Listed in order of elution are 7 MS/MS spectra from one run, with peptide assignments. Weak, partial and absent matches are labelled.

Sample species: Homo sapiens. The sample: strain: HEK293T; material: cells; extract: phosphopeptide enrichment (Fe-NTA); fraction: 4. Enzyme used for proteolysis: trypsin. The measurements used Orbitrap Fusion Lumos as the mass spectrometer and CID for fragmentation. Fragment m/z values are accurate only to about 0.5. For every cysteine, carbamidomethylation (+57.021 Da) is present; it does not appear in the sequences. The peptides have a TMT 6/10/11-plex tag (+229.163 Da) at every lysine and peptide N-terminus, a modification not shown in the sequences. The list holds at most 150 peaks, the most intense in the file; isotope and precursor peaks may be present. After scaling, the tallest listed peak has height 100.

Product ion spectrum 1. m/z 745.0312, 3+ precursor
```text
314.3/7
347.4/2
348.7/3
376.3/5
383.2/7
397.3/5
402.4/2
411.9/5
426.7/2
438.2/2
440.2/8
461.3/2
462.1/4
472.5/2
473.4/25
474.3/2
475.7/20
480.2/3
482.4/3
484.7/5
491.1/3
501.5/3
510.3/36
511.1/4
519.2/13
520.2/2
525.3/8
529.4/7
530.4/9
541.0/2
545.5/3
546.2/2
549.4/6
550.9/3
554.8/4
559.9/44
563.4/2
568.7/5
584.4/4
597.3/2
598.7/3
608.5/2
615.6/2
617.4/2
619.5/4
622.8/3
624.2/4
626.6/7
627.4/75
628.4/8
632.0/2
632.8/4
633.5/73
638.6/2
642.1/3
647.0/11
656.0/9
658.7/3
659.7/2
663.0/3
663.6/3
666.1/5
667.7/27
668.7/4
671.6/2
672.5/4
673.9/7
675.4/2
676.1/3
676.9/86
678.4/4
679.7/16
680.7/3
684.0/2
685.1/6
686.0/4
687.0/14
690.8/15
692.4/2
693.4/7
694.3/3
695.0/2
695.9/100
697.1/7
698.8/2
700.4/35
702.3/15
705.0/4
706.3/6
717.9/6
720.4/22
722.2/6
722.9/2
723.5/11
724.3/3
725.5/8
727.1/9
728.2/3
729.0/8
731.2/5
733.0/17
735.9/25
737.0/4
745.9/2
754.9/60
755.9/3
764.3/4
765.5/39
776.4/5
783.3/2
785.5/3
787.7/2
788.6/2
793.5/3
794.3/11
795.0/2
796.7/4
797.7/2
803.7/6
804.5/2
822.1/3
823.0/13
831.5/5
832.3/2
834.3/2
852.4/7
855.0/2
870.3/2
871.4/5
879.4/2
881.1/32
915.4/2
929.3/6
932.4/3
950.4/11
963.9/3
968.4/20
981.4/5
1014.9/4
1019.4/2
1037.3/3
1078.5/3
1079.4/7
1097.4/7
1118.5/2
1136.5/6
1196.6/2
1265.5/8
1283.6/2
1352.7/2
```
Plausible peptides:
  AHSPAEGASVESSS(+79.97)PGPK | 0.99
Modified residues: phosphorylation on S14 | Calculated mass: 2232.0829 Da | Error: -5.0 ppm | Precursor neutral mass: 2232.072 Da
Marked peaks: 376.3 y1, 438.2 b2, 440.2 b7^2, 473.4 y2, 474.3 y2 isotope, 475.7 b8^2, 510.3 b9-H2O^2, 519.2 b9^2, 525.3 b3, 530.4 y3, 559.9 b10-H2O^2, 627.4 y4, 628.4 y4 isotope, 633.5 b11^2, 667.7 b12-H2O^2, 676.9 b12^2, 693.4 b5, 694.3 b5 isotope, 720.4 b13^2, 754.9 b14-H3PO4^2, 783.3 y6-H3PO4, 794.3 y5, 879.4 b7, 881.1 b16^2, 950.4 b8 or y7-H2O, 968.4 y7, 1097.4 y8, 1136.5 b10, 1196.6 y9, 1265.5 b11, 1283.6 y10, 1352.7 b12

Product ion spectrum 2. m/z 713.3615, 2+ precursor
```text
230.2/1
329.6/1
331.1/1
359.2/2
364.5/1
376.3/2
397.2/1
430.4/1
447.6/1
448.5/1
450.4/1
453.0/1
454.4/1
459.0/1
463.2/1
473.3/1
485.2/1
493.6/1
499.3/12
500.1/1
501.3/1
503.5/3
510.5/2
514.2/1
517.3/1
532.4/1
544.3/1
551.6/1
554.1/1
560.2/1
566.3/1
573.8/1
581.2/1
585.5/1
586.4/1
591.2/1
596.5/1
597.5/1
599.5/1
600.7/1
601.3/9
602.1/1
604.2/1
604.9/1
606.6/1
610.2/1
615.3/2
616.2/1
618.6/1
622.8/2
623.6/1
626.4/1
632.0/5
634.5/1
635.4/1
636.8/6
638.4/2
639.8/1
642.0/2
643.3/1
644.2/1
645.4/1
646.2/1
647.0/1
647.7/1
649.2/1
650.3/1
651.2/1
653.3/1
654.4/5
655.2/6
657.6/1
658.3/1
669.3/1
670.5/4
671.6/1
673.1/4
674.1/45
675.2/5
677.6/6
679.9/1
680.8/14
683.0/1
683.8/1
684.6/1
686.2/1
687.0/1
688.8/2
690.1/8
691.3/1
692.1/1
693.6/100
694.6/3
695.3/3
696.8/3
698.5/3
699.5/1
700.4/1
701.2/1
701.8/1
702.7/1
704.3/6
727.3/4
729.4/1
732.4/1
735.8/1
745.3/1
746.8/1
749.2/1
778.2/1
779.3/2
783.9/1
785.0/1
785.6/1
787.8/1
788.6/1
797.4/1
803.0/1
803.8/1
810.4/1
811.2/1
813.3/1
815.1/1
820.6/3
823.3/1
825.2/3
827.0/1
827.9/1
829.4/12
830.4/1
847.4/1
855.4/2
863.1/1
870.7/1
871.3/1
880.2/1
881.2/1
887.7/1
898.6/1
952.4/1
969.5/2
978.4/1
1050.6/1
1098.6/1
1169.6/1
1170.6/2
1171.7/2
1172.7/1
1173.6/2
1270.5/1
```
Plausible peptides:
  EAS(+79.97)PMPGAK | 0.90
Modified residues: phosphorylation on S3 | Calculated mass: 1424.7140 Da | Error: -3.9 ppm | Precursor neutral mass: 1424.708 Da
Marked peaks: 499.3 b3-H3PO4, 500.1 b3-H3PO4 isotope, 601.3 y4, 602.1 y4 isotope, 704.3 prec-H2O^2, 727.3 b5-H3PO4, 825.2 b5, 829.4 y6, 830.4 y6 isotope, 969.5 y8-H3PO4

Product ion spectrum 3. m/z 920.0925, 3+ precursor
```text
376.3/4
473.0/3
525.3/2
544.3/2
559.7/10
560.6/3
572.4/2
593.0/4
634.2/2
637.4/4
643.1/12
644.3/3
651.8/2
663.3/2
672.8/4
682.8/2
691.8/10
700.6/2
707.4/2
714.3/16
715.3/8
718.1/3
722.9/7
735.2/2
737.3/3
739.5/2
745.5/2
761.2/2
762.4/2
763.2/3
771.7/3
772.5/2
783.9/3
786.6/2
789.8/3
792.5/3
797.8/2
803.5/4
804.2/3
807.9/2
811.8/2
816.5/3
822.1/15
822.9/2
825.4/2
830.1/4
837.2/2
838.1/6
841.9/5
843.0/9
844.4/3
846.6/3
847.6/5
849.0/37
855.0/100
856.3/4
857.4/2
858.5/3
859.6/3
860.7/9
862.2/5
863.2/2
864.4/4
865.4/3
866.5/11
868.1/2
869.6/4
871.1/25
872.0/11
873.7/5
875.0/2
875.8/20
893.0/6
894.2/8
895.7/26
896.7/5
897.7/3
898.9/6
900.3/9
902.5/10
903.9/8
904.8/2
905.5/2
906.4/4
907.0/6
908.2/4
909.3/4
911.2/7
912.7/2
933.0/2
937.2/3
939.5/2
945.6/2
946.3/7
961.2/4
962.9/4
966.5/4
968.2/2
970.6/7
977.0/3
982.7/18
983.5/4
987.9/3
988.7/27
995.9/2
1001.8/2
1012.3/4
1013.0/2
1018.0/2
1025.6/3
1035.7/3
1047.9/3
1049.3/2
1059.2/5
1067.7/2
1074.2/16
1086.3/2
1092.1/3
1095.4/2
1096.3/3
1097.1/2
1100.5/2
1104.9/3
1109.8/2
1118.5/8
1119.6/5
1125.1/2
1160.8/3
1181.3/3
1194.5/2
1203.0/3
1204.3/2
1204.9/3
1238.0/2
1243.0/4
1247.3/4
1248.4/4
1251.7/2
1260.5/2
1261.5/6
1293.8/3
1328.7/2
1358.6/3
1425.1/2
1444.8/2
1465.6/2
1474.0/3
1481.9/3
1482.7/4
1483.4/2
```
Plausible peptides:
  YNTEGRVS(+79.97)PS(+79.97)PSQESLSSSK | 0.85
  YNTEGRVS(+79.97)PSPS(+79.97)QESLSSSK | 0.05
Localization is not certain.
Modified residues: phosphorylation on S8 and phosphorylation on S10 | Calculated mass: 2757.2665 Da | Error: -3.9 ppm | Precursor neutral mass: 2757.256 Da
Marked peaks, taking the likeliest candidate: 376.3 y1, 559.7 b8-H3PO4^2, 637.4 y4, 691.8 b10-H3PO4^2, 714.3 y11-H2O^2, 737.3 b4, 855.0 y13^2, 966.5 y7, 982.7 y15^2, 1118.5 b8-H3PO4, 1119.6 b8-H3PO4 isotope, 1444.8 y12-H3PO4

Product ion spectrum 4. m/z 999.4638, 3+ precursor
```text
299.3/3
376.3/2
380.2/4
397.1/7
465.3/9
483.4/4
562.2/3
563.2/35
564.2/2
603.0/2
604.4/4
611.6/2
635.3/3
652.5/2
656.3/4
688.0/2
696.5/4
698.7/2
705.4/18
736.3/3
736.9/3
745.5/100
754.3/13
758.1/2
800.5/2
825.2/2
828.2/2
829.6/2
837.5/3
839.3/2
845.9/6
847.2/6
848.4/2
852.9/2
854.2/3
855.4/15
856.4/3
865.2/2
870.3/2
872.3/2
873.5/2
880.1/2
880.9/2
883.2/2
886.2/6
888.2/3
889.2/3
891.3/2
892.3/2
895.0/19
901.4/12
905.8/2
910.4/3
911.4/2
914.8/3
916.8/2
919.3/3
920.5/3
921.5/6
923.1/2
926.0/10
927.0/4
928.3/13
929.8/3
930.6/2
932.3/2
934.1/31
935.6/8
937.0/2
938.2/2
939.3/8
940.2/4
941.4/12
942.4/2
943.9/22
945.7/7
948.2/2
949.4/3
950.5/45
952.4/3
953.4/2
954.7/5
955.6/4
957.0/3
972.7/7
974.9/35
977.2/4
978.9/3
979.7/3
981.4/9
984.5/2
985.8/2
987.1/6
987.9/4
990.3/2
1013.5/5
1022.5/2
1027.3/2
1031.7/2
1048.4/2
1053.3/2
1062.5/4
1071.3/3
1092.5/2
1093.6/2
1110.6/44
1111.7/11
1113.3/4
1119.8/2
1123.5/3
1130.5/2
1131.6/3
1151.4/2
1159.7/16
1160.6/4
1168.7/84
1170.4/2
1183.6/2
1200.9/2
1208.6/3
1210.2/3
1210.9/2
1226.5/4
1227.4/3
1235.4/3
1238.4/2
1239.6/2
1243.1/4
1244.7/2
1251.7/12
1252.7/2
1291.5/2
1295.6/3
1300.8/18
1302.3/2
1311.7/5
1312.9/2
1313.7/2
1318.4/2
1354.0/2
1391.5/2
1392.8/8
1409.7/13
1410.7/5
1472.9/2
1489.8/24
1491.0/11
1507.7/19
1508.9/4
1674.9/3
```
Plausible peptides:
  S(+79.97)PS(+79.97)PPTQHTGQPPGQPSAPSQLSAPR | 0.45
  S(+79.97)PSPPT(+79.97)QHTGQPPGQPSAPSQLSAPR | 0.40
  SPS(+79.97)PPT(+79.97)QHTGQPPGQPSAPSQLSAPR | 0.10
Localization is not certain.
Precursor neutral mass: 2995.370 Da
Marked peaks, taking the likeliest candidate: 397.1 b1, 563.2 b3-H3PO4, 564.2 b3-H3PO4 isotope, 705.4 b11-H3PO4^2, 745.5 y15^2, 754.3 b11^2 or b12-H3PO4^2, 855.4 b5, 856.4 b5 isotope, 895.0 b15-H3PO4^2, 928.3 a6, 943.9 b15^2 or b16-H3PO4^2, 957.0 y19^2, 987.1 b17-H3PO4^2, 1013.5 y10, 1022.5 b18-H3PO4^2, 1110.6 y11, 1111.7 y11 isotope, 1123.5 b8-H3PO4, 1159.7 y23-H2O^2, 1168.7 y23^2, 1235.4 b22-H3PO4^2, 1251.7 y25-H3PO4^2, 1295.6 y13, 1300.8 y25^2, 1392.8 y14, 1409.7 b11-H3PO4, 1410.7 b11-H3PO4 isotope, 1489.8 y15, 1491.0 y15 isotope, 1507.7 b11, 1674.9 y17

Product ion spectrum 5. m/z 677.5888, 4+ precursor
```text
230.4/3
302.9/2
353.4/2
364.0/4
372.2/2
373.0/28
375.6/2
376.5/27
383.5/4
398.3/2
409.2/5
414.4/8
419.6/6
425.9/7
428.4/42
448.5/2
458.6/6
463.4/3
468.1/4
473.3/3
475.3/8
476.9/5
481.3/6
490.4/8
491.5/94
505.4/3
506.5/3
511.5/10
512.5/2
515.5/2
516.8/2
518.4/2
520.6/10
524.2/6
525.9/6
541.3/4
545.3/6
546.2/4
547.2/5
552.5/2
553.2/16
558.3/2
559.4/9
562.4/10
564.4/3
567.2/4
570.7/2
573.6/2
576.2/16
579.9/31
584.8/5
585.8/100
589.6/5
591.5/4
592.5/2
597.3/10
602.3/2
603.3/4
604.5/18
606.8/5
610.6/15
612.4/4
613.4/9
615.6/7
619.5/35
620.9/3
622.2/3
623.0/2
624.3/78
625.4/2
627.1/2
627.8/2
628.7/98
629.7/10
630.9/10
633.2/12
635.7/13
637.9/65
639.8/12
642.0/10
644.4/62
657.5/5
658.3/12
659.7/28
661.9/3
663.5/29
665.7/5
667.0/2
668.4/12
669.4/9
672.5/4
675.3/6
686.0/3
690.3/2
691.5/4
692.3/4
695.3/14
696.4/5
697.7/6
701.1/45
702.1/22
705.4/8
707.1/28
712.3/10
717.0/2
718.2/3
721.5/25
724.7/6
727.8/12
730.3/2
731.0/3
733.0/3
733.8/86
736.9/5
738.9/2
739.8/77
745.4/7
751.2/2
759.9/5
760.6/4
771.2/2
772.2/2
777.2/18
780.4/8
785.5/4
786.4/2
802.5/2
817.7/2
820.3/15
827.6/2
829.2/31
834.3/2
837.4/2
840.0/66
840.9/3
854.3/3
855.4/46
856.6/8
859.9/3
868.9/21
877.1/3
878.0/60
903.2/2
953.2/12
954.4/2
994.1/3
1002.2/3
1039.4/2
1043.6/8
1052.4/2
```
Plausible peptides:
  VETVS(+79.97)QPSES(+79.97)PKDTIDK | 0.95
Modified residues: phosphorylation on S5 and phosphorylation on S10 | Calculated mass: 2706.3375 Da | Error: -4.2 ppm | Precursor neutral mass: 2706.326 Da
Marked peaks: 376.5 y1, 491.5 y2, 520.6 b8-H3PO4^2, 559.4 b3, 585.8 y11^3, 604.5 y3, 628.7 y12^3, 637.9 y7^2, 658.3 b4, 668.4 b10-H3PO4^2, 705.4 y4, 721.5 y8^2, 820.3 y5, 829.2 y11-H3PO4^2 or y10^2, 855.4 b6-H3PO4, 856.6 b6-H3PO4 isotope, 878.0 y11^2, 953.2 b13-H3PO4^2 or b6

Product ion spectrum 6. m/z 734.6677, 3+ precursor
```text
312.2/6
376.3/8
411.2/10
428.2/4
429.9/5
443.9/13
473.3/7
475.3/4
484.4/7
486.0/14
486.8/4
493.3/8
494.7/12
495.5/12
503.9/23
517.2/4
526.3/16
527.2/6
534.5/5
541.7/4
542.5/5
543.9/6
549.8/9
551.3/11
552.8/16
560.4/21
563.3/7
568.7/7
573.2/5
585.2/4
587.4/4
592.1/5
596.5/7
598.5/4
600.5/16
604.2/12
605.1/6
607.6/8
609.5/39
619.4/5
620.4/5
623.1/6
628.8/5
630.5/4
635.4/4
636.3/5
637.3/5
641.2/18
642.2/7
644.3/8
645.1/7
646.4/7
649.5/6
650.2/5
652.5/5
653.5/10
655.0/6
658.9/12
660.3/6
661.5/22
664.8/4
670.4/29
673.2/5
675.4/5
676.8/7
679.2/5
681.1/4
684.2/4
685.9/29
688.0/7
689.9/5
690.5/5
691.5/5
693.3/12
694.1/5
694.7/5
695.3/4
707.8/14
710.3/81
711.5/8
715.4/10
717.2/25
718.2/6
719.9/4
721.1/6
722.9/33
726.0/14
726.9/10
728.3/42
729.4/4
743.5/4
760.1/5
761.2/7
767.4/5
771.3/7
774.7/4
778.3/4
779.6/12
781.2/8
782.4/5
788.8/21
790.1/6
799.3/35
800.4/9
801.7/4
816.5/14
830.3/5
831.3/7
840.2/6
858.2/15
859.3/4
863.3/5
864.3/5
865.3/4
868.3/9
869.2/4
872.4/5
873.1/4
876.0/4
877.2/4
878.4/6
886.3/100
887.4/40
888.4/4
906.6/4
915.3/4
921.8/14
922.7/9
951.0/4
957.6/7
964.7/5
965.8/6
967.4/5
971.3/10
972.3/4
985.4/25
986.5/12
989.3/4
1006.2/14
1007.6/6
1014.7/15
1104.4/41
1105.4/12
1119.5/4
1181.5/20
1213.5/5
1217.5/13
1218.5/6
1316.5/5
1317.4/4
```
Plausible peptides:
  SSS(+79.97)MSSIDLVSASDDVHR | 0.40
  SS(+79.97)SMSSIDLVSASDDVHR | 0.25
  S(+79.97)SSMSSIDLVSASDDVHR | 0.25
  SSSMS(+79.97)SIDLVSASDDVHR | 0.10
Localization is not certain.
Precursor neutral mass: 2200.981 Da
Marked peaks, taking the likeliest candidate: 312.2 y2, 411.2 y3, 443.9 y8^2, 473.3 b3-H3PO4, 493.3 y9^2, 526.3 y4, 527.2 y4 isotope, 549.8 y10^2, 560.4 b9-H3PO4^2, 600.5 y16^3 or b9-H2O^2, 604.2 b4-H3PO4, 605.1 b4-H3PO4 isotope, 607.6 y11^2, 609.5 b9^2, 641.2 y5, 642.2 y5 isotope, 653.5 b11-H3PO4^2, 658.9 b10^2, 693.3 b11-H2O^2, 707.8 y13^2, 728.3 y6, 729.4 y6 isotope, 771.3 b5-H2O, 778.3 b6-H3PO4, 781.2 b13^2 or y7-H2O, 799.3 y7, 800.4 y7 isotope, 816.5 y15^2, 858.2 b6-H2O, 859.3 b6-H2O isotope, 886.3 y8, 887.4 y8 isotope, 971.3 b7-H2O, 972.3 b7-H2O isotope, 985.4 y9, 986.5 y9 isotope, 1014.7 b17^2, 1104.4 b8, 1105.4 b8 isotope, 1119.5 b9-H3PO4, 1213.5 y11, 1217.5 b9, 1218.5 b9 isotope, 1316.5 b10, 1317.4 b10 isotope

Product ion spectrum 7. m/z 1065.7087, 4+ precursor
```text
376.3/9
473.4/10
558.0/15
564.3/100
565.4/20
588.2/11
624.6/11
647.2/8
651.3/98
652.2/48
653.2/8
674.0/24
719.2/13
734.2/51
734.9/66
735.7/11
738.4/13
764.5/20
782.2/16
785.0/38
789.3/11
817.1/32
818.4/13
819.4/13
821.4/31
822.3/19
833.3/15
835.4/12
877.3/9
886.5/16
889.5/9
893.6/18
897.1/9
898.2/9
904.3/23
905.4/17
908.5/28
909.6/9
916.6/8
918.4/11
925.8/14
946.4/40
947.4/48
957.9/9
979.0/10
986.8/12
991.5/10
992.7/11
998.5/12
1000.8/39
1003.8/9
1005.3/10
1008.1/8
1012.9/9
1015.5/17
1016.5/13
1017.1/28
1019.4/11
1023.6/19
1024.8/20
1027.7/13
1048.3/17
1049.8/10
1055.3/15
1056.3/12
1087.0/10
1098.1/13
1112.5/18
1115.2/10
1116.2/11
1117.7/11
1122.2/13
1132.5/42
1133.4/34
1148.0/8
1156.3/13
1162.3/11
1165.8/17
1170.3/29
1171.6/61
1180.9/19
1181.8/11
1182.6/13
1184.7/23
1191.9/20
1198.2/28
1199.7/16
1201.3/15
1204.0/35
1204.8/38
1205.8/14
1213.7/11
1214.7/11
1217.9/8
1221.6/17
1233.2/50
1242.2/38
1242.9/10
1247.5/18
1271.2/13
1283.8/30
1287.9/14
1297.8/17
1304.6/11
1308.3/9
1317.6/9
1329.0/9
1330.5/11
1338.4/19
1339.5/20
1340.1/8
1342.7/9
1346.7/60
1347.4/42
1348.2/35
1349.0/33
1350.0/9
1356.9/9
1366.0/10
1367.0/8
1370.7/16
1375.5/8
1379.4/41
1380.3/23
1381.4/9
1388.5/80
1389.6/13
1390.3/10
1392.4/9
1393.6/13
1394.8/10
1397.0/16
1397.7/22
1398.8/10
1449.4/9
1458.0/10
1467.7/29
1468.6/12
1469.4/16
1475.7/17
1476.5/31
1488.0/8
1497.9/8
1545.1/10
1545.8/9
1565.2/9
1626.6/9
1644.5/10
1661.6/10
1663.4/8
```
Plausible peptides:
  TADAMNLSVDVESSQDGDS(+79.97)DEDTTPSLDFSGLSPYER | 0.35
  TADAMNLSVDVESS(+79.97)QDGDSDEDTTPSLDFSGLSPYER | 0.25
  TADAMNLSVDVES(+79.97)SQDGDSDEDTTPSLDFSGLSPYER | 0.20
  TADAMNLSVDVESSQDGDSDEDTT(+79.97)PSLDFSGLSPYER | 0.10
Localization is not certain.
Precursor neutral mass: 4258.806 Da
Marked peaks, taking the likeliest candidate: 564.3 y4, 565.4 y4 isotope, 588.2 b4, 651.3 y5, 652.2 y5 isotope, 719.2 b5, 764.5 y6, 785.0 y14^2, 821.4 y7, 822.3 y7 isotope, 833.3 b6, 908.5 y8, 909.6 y8 isotope, 946.4 b7, 1132.5 b9, 1133.4 b9 isotope, 1184.7 y21^2, 1242.2 y22^2, 1247.5 b10 or b22-H3PO4^2, 1346.7 b11 or b23^2, 1370.7 y12, 1467.7 y13, 1468.6 y13 isotope, 1475.7 b12, 1545.8 b27^2 or b13-NH3